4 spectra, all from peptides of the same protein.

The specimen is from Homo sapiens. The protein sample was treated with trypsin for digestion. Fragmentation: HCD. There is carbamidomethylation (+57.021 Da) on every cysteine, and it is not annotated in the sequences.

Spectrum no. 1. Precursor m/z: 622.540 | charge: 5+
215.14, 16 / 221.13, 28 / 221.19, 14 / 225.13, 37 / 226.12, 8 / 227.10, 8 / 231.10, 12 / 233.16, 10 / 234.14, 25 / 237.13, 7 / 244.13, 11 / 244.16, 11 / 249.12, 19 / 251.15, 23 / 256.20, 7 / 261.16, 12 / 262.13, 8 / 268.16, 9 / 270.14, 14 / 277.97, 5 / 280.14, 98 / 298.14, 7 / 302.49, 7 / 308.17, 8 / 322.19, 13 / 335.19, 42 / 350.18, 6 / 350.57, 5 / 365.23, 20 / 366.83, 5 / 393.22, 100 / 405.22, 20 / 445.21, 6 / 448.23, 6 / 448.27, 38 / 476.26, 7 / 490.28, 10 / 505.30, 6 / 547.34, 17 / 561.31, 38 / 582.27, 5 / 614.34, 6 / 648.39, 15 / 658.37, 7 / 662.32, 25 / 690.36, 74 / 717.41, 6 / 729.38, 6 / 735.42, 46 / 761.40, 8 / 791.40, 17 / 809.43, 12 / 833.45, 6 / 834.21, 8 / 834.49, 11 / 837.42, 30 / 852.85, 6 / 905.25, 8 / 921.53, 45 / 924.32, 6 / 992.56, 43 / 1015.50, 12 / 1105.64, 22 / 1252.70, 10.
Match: AAHLPAEFTPAVHASLDKFLASVSTVLTSK [high, 99%]
Ion assignments: 215.14 = int(LT) | 221.13 = int(FT-28) | 233.16 = int(FL-28) | 234.14 = y2 | 237.13 = int(VH) | 244.13 = int(DK) | 249.12 = int(FT) | 251.15 = int(HL) | 261.16 = int(FL) | 262.13 = b3-18 | 268.16 = int(PAV) | 270.14 = int(TPA) | 280.14 = b3 | 298.14 = int(PAE) | 308.17 = int(AVH) | 322.19 = int(AHL) | 335.19 = y3 | 365.23 = a4 | 393.22 = b4 | 405.22 = int(PAVH) | 445.21 = int(PAEF) | 448.23 = b13^3 | 448.27 = y4 | 476.26 = int(PAVHA) | 490.28 = b5 | 547.34 = y5 | 561.31 = b6 | 648.39 = y6 | 690.36 = b7 | 717.41 = y7-18 | 735.42 = y7 | 809.43 = a8 | 834.49 = y8 | 837.42 = b8 | 921.53 = y9 | 992.56 = y10 | 1105.64 = y11 | 1252.70 = y12

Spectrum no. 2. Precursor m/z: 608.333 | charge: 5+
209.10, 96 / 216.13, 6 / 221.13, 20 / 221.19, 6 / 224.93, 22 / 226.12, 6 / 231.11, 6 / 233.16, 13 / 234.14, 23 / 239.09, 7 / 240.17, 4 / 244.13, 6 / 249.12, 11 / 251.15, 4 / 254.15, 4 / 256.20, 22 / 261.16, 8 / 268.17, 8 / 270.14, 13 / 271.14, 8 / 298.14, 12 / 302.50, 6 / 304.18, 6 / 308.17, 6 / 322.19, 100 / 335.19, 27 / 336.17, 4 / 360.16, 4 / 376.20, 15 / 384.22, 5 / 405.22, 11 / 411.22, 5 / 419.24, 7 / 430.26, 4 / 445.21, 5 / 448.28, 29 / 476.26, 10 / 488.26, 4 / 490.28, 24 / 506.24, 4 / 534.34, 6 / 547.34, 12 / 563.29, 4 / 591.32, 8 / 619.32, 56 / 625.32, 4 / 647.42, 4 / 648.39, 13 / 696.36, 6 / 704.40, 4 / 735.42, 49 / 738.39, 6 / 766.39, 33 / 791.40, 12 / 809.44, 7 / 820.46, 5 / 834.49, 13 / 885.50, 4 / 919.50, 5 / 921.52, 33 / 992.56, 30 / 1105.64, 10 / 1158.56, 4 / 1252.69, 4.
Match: AHLPAEFTPAVHASLDKFLASVSTVLTSK [high, 99%]
Ion assignments: 209.10 = b2 | 216.13 = y2-18 | 221.13 = int(FT-28) | 231.11 = int(FT-18) | 233.16 = int(FL-28) | 234.14 = y2 | 244.13 = int(DK) | 249.12 = int(FT) | 251.15 = int(HL) | 261.16 = int(FL) | 268.17 = int(PAV) | 270.14 = int(TPA) | 298.14 = int(PAE) | 304.18 = b3-18 | 308.17 = int(AVH) | 322.19 = b3 | 335.19 = y3 | 405.22 = int(PAVH) | 411.22 = int(LPAE) | 419.24 = b4 | 430.26 = y4-18 | 445.21 = int(PAEF) | 448.28 = y4 | 476.26 = int(PAVHA) | 490.28 = b5 | 547.34 = y5 | 563.29 = int(PAVHAS) | 591.32 = a6 | 619.32 = b6 | 648.39 = y6 | 735.42 = y7 | 738.39 = a7 | 766.39 = b7 | 834.49 = y8 | 921.52 = y9 | 992.56 = y10 | 1105.64 = y11

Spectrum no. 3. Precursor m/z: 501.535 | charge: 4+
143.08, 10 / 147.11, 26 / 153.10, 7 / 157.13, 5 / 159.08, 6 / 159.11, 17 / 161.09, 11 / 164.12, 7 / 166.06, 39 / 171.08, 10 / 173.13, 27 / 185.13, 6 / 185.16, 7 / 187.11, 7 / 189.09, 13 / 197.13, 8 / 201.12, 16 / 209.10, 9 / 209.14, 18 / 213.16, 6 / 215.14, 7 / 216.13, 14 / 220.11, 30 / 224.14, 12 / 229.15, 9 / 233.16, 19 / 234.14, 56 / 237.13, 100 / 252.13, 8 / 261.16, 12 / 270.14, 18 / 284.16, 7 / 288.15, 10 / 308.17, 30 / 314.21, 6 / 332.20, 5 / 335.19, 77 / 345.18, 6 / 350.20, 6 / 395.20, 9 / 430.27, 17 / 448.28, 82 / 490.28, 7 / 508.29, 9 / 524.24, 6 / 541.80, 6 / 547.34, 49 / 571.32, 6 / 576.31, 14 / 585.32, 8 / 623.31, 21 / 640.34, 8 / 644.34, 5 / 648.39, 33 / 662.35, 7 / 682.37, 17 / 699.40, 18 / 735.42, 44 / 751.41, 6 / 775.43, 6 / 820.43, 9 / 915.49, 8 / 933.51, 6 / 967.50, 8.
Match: VHASLDKFLASVSTVLTSK [high, 99%]
Ion assignments: 147.11 = y1 | 157.13 = int(LA-28) | 159.08 = int(AS) | 159.11 = int(SV-28) | 161.09 = int(ST-28) | 171.08 = int(ST-18) | 173.13 = int(SL-28) | 185.13 = int(LA) | 185.16 = int(VL-28) | 187.11 = int(SV) | 189.09 = int(ST) | 197.13 = int(LT-18) | 201.12 = int(SL) | 209.10 = int(HA) | 209.14 = a2 | 213.16 = int(VL) | 215.14 = int(LT) | 216.13 = y2-18 | 233.16 = int(FL-28) | 234.14 = y2 | 237.13 = b2 | 261.16 = int(FL) | 270.14 = int(VST-18) | 288.15 = int(VST) | 308.17 = b3 | 314.21 = int(TVL) | 332.20 = int(FLA) | 335.19 = y3 | 345.18 = int(ASVS) | 395.20 = b4 | 430.27 = y4-18 | 448.28 = y4 | 490.28 = b5-18 | 508.29 = b5 | 541.80 = b10^2 | 547.34 = y5 | 576.31 = b11-18^2 | 585.32 = b11^2 | 623.31 = b6 | 648.39 = y6 | 735.42 = y7 | 751.41 = b7

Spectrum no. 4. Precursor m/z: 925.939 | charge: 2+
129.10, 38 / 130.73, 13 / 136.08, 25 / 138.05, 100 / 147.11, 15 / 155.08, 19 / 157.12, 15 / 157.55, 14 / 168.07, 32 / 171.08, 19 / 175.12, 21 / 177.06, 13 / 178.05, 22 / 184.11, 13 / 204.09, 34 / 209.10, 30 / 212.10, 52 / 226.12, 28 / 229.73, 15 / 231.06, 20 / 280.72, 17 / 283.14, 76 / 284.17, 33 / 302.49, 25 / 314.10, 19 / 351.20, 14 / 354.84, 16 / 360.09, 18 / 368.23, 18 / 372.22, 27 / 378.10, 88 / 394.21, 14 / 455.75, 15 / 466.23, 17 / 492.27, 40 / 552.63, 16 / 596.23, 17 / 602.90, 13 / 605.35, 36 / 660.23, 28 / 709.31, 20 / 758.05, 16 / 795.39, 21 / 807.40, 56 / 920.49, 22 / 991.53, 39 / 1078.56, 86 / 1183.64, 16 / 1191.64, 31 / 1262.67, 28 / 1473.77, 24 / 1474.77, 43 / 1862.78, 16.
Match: DDM[Oxidation]PNALSALSDLHAHK [high, 99%]
Ion assignments: 129.10 = y1-18 | 147.11 = y1 | 231.06 = b2 | 283.14 = int(PNA) | 284.17 = y2 | 314.10 = b3-64 | 360.09 = b3-18 | 378.10 = b3 | 492.27 = y4 | 596.23 = b6-64 | 605.35 = y5 | 660.23 = b6 | 709.31 = b7-64 | 807.40 = y7 | 920.49 = y8 | 991.53 = y9 | 1078.56 = y10 | 1191.64 = y11 | 1262.67 = y12 | 1473.77 = y14 | 1474.77 = y14 iso1

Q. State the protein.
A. Hemoglobin subunit alpha (HBA1, P69905).

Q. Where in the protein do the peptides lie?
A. DDMPNALSALSDLHAHK (75-91), AAHLPAEFTPAVHASLDKFLASVSTVLTSK (111-140), AHLPAEFTPAVHASLDKFLASVSTVLTSK (112-140), VHASLDKFLASVSTVLTSK (122-140).

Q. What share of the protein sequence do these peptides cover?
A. Coverage: 47 of 142 residues, 33%.